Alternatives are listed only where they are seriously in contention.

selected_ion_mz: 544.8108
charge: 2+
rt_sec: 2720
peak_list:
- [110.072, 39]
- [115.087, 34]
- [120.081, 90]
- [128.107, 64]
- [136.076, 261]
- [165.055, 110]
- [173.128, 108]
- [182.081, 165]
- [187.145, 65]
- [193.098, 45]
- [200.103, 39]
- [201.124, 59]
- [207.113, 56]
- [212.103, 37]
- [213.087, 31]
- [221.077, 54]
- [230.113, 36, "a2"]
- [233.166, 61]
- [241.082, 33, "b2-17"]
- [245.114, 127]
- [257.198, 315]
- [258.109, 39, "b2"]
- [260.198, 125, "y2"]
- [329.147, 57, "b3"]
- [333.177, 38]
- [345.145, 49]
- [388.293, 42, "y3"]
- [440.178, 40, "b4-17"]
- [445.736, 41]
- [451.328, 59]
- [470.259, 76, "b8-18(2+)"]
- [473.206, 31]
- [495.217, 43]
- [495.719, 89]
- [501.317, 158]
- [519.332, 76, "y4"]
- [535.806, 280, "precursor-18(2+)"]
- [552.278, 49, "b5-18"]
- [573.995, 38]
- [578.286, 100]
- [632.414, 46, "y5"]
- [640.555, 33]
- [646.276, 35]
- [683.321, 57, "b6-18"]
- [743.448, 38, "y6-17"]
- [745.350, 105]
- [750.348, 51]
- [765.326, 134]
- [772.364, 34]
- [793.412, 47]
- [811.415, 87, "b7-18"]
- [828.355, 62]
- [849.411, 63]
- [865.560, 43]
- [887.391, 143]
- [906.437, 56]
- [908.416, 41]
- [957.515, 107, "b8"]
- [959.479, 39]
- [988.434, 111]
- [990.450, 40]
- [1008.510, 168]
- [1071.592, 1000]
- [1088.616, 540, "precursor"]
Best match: QEAQIMKKL
Confidence: confident
Other possibilities: nothing close
Modifications: none
Mass error: +1.0 ppm
Cleavages seen: 7 of 8
Species: Homo sapiens
Stretches of unproven order: Q1-E2
Probable second peptide in the scan: VTDGHPLEGY [z=2] - y1 182.08, b2 201.12, y5 578.29, y7 772.36, b8 849.41, y8 887.39, b9 906.44, y9 988.43

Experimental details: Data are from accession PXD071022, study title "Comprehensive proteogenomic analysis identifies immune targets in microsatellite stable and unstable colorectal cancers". The sample was obtained from Homo sapiens. The sample: material: primary tumor tissue (colon); clinical group: colorectal signet ring cell carcinoma; extract: HLA class I peptides (W6/32 immunoprecipitation). The peptides under study were measured in the absence of a protease digestion step. Instrument of acquisition: Orbitrap Ascend.